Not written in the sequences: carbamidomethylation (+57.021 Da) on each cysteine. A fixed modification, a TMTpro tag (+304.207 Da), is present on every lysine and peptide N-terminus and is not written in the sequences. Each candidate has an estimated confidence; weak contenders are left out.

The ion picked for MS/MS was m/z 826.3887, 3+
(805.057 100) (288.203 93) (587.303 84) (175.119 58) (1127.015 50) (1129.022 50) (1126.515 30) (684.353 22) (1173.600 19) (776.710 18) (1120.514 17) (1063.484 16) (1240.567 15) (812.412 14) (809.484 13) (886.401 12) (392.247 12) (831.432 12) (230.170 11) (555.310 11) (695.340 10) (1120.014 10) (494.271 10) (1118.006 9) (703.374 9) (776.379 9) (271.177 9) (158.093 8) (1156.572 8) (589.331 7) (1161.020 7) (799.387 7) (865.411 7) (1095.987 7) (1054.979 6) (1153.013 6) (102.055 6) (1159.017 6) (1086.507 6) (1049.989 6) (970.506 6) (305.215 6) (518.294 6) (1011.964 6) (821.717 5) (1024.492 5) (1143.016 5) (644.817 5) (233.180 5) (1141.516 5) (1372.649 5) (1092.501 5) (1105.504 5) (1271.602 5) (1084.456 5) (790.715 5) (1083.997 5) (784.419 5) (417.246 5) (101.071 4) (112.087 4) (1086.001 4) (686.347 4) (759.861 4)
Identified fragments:
y1: 175.12
y2: 288.20
y3: 417.25
y4: 518.29
y5: 589.33
y6: 703.37
y7: 831.43
y8^2+: 494.27
y10: 1173.60
y10^2+: 587.30
y11^2+: 644.82
y12^2+: 695.34
y13^2+: 759.86
b1: 392.25
b2: 555.31
b3: 684.35
b4: 812.41
y1-NH3: 158.09
y2-NH3: 271.18
y6-NH3: 686.35
y8-NH3: 970.51
y10-NH3: 1156.57
y11-NH3: 1271.60
y12-NH3: 1372.65
b6-CH4SO: 1024.49
b8-CH4SO: 1240.57
b17-H2O^2+: 1143.02
a4: 784.42
parent-CH4SO^3+: 805.06
immonium Q: 101.07
immonium E: 102.06
immonium R-NH3: 112.09
intact tag: 305.22
Matches: {"SYEQM[Oxidation]ETDGERQNATEIR": "99%"}
PTMs: oxidation on M5
Molecular formula: C94[13C]7H162N28[15N]2O40S
Monoisotopic mass: 2476.1461 Da
Precursor error: -0.7 ppm
Matched intensity: 62%
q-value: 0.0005
Source protein: Nucleoprotein (NP, A0A516TQ93)
Neutral mass: 2476.144 Da
Residues the ladder does not order: G9-E10

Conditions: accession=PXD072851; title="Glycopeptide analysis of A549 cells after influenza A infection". Sample details: organism: Homo sapiens; influenza A virus; strain: A549; material: cells; fraction: F13. The protease used was trypsin. How were the ions fragmented? By HCD.